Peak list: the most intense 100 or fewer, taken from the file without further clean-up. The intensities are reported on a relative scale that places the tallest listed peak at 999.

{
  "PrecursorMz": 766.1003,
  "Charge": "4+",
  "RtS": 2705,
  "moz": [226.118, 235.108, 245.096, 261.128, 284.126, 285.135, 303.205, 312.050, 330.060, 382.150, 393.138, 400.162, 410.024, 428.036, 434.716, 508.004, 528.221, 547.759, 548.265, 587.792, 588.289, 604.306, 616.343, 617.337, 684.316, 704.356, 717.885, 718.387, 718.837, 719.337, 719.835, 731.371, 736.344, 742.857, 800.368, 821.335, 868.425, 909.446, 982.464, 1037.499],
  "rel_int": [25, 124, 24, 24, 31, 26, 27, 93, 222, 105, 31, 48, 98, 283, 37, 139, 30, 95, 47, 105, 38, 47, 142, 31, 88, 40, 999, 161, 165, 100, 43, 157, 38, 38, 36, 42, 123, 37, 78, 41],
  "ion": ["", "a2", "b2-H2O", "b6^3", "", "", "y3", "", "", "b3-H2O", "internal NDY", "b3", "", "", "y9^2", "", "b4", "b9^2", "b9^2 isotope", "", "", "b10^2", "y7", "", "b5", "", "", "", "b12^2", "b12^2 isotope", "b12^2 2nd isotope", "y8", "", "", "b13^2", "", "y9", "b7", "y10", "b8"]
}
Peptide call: DFHQRPQQGINDYFWM(ox)NHDGQGAGVK, 0.98
Formula: C134H189N41O41S | Calculated mass: 3060.3685 Da | Precursor mass error: +1.2 ppm | Explained intensity: 41% | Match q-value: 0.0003 | Order taken from the database: D1-H3, N11-D12, F14-M16, G20-A23, G24-K26

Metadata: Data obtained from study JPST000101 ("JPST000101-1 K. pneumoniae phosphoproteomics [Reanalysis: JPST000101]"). The sample material stems from Klebsiella pneumoniae. Recorded for this sample: extract: phosphopeptide enrichment. Digest: trypsin. Note that the instrument was TripleTOF 5600.